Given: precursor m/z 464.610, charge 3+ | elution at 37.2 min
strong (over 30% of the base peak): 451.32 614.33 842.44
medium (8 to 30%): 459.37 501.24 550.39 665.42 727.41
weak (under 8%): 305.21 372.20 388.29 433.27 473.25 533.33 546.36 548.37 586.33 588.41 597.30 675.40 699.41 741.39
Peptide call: TNRELLDVK(+304.21) (99%)
Chemical formula: C54[13C]7H107N15[15N]2O19 | Theoretical neutral mass: 1390.8105 Da | Backbone bonds with an ion: 6 of 8 | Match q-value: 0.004 | Protein match: Uveal autoantigen with coiled-coil domains and ankyrin repeats (UACA, Q9BZF9) | Protein positions: 879-887 | Organism: Homo sapiens
Peak assignments: 451.32 [y1]; 842.44 [b7]; 614.33 [b5]; 550.39 [y2]; 665.42 [y3]; 727.41 [b6]; 501.24 [b4]; 586.33 [a5]; 305.21 [intact tag]; 699.41 [a6]; 473.25 [a4]; 597.30 [b5-NH3]; 372.20 [b3]

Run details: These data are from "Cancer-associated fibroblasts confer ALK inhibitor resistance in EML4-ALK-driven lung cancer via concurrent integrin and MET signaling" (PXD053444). The sample was taken from Homo sapiens. Conditions of this sample: run type: fraction series; extract: whole proteome (no phospho-enrichment); tmt channels: vehicle (DMSO) or ALK inhibitor (AL1), monoculture or coculture with fibroblasts, 4 replicates each; fraction: 07. Digestion: trypsin. Spectra were acquired on Q Exactive.